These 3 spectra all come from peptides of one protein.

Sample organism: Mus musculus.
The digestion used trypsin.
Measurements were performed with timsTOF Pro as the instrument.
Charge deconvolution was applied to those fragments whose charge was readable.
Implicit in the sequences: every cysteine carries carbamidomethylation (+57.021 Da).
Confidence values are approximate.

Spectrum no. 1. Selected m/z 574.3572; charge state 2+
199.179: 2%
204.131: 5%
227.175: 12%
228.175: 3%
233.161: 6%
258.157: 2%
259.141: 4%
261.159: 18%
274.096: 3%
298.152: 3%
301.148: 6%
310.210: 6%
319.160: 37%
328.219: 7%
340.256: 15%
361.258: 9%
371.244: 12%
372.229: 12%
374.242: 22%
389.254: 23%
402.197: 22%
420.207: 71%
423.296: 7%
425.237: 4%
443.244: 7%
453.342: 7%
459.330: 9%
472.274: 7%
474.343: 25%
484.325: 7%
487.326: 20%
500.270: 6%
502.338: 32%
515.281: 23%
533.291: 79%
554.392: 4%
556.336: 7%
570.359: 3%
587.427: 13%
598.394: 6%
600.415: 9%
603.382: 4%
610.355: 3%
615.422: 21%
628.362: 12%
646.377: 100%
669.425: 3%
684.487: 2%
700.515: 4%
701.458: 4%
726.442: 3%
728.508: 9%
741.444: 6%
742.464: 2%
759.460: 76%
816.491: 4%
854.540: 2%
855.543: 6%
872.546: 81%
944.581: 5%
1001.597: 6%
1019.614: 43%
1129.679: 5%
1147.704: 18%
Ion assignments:
m/z 204.131: y2
m/z 319.160: y3
m/z 420.207: y4
m/z 533.291: y5
m/z 646.377: y6
m/z 759.460: y7
m/z 872.546: y8
m/z 1019.614: y9
m/z 389.254: b3
m/z 502.338: b4
m/z 615.422: b5
m/z 728.508: b6
m/z 944.581: b8
m/z 1001.597: b9
m/z 301.148: y3-H2O
m/z 402.197: y4-H2O
m/z 515.281: y5-H2O
m/z 628.362: y6-H2O
m/z 741.444: y7-H2O
m/z 854.540: y8-H2O
m/z 258.157: b2-H2O
m/z 259.141: b2-NH3
m/z 371.244: b3-H2O
m/z 372.229: b3-NH3
m/z 484.325: b4-H2O
m/z 598.394: b5-NH3
m/z 361.258: a3
m/z 474.343: a4
m/z 587.427: a5
m/z 700.515: a6
m/z 1147.704: precursor
m/z 199.179: int. LI-CO
m/z 227.175: int. LI
m/z 261.159: int. FL
m/z 374.242: int. FLI
m/z 453.342: int. LILL
m/z 487.326: int. FLIL
Putative peptide: KFLILLTDGK
How sure: 99%
Lower-ranked matches: none

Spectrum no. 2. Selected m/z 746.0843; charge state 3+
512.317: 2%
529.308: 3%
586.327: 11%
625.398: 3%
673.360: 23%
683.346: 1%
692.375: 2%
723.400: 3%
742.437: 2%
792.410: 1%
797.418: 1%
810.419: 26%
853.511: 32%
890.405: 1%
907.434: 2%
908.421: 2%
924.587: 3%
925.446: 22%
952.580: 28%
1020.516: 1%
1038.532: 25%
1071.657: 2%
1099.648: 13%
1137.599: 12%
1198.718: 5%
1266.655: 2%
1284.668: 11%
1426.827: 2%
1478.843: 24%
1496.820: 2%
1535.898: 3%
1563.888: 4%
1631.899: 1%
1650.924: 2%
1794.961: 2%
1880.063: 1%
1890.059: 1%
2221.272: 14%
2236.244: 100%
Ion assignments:
m/z 529.308: y5
m/z 586.327: y6
m/z 673.360: y7
m/z 810.419: y8
m/z 925.446: y9
m/z 1038.532: y10
m/z 1137.599: y11
m/z 1284.668: y12
m/z 692.375: y13(2+)
m/z 1496.820: y14
m/z 512.317: b4
m/z 625.398: b5
m/z 853.511: b7
m/z 952.580: b8
m/z 1099.648: b9
m/z 1198.718: b10
m/z 1426.827: b12
m/z 1563.888: b13
m/z 1650.924: b14
m/z 1794.961: b16
m/z 792.410: y8-H2O
m/z 907.434: y9-H2O
m/z 908.421: y9-NH3
m/z 1020.516: y10-H2O
m/z 1266.655: y12-H2O
m/z 797.418: y15-H2O(2+)
m/z 723.400: b6-NH3
m/z 1890.059: b17-H2O
m/z 924.587: a8
m/z 1071.657: a9
m/z 1535.898: a13
m/z 2236.244: precursor
Putative peptide: RIELLDIVFVLDHSGSIGPR
How sure: 99%
Lower-ranked matches: none

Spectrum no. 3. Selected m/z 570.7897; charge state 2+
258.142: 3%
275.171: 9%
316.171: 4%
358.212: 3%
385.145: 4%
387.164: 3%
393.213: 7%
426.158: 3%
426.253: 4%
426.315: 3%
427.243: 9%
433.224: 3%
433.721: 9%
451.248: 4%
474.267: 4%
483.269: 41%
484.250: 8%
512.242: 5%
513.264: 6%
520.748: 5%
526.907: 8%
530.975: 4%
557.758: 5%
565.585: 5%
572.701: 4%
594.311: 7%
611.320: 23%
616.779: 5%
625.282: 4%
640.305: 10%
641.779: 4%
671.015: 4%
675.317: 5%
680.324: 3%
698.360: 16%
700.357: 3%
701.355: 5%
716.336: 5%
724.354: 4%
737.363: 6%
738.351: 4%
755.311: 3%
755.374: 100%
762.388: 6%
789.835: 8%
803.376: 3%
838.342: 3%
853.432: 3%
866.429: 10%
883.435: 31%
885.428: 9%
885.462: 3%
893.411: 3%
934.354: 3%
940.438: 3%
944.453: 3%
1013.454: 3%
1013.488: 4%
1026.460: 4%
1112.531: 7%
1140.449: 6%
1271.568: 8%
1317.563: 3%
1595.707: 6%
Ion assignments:
m/z 426.253: y4
m/z 483.269: y5
m/z 611.320: y6
m/z 698.360: y7
m/z 755.374: y8
m/z 883.435: y9
m/z 258.142: b3
m/z 594.311: y6-NH3
m/z 737.363: y8-H2O
m/z 738.351: y8-NH3
m/z 433.224: y9-H2O(2+)
m/z 512.242: b6-H2O
m/z 640.305: b7-H2O
Putative peptide: SGLQGSQGPPGR
How sure: 99%
Lower-ranked matches: none

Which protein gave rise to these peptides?
Collagen alpha-5(VI) chain (Col6a5, A6H584).